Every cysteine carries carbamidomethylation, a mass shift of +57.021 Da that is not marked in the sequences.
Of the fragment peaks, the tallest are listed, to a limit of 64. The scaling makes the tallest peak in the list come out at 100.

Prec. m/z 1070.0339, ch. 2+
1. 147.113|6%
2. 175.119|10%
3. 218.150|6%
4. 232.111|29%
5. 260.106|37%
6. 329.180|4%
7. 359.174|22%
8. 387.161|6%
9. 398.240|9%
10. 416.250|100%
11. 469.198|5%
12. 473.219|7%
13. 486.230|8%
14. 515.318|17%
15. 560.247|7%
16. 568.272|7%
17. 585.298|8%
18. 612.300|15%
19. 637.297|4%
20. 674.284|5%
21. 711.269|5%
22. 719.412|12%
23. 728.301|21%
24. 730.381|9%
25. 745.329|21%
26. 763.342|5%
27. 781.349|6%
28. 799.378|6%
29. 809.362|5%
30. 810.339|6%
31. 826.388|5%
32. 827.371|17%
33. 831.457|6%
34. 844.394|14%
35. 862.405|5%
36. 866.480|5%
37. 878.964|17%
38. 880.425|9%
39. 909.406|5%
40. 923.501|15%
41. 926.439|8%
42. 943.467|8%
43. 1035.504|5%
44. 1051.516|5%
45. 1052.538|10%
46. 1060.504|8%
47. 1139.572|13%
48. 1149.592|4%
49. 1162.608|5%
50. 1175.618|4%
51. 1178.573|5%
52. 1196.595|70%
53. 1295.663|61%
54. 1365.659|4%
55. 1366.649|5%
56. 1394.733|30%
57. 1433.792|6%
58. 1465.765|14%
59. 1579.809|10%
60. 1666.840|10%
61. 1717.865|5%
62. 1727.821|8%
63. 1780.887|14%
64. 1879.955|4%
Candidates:
  CVVNSNAVVGSEGFGFVPTAK - 99%
Modifications: only the fixed ones
Chemical formula: C94H147N25O30S
Error: +3.1 ppm
Share of listed intensity explained: 75%
Backbone bonds with an ion: 17 of 20
Neutral mass: 2138.053 Da
Order not shown by the fragments: C1-V2, G15-F16, P18-T19
Ion assignments:
y1	147.11
y2	218.15
a2	232.11
b2	260.11
b3	359.17
int NSNA	387.16
y4-H2O	398.24
y4	416.25
b4	473.22
y5	515.32
b5	560.25
y7	719.41
b7-NH3	728.30
b7	745.33
b8-H2O	826.39
b8-NH3	827.37
b8	844.39
y8	866.48
y9	923.50
b9-NH3	926.44
b9	943.47
y10-NH3	1035.50
y10	1052.54
y11	1139.57
y12-H2O	1178.57
y12	1196.60
y13	1295.66
y14	1394.73
y15	1465.77
y16	1579.81
y17	1666.84
y18	1780.89
y19	1879.96

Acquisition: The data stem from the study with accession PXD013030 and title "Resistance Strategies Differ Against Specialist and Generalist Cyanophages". Cleaved with trypsin. Precursors were fragmented using HCD; instrument: Q Exactive.